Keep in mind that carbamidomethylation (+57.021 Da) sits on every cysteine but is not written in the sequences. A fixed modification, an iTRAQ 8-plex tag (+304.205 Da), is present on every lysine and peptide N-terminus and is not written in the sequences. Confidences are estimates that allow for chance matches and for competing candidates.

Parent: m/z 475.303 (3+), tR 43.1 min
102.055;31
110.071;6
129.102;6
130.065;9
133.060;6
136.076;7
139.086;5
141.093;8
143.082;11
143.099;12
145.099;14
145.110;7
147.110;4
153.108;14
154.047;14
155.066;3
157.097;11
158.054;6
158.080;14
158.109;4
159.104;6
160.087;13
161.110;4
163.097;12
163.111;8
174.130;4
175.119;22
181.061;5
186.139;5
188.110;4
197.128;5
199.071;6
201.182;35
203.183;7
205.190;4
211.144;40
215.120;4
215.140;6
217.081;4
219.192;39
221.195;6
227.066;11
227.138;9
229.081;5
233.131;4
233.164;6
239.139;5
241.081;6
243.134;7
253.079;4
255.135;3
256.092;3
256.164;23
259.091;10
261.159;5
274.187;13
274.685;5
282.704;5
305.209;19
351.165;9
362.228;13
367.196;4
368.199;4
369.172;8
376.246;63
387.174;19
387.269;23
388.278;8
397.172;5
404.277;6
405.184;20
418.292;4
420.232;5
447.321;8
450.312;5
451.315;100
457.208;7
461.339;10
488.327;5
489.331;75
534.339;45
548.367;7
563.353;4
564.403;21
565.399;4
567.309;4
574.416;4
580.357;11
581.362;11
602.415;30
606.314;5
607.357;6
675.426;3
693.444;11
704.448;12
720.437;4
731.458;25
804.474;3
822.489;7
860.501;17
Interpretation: ALLEELK
Match confidence: tentative
Alternative assignments: ALIEELK [tentative]
Peaks accounted for (best match): 102.055 (Imm-E); 274.187 (y2-NH3++); 282.704 (y2++); 305.209 (tag ion); 376.246 (b1); 451.315 (y1); 461.339 (a2); 489.331 (b2); 564.403 (y2); 574.416 (a3); 602.415 (b3); 675.426 (y3-H2O); 693.444 (y3); 731.458 (b4); 804.474 (y4-H2O); 822.489 (y4); 860.501 (b5)

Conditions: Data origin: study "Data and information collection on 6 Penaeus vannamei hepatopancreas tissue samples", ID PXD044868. Derived from Penaeus vannamei. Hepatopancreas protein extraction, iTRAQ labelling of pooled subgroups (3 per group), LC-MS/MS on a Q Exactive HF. Conditions of this sample: material: hepatopancreas; treatment: white spot syndrome virus infection; time: 12 h post infection. The digestion used trypsin. These spectra were measured on Q Exactive HF.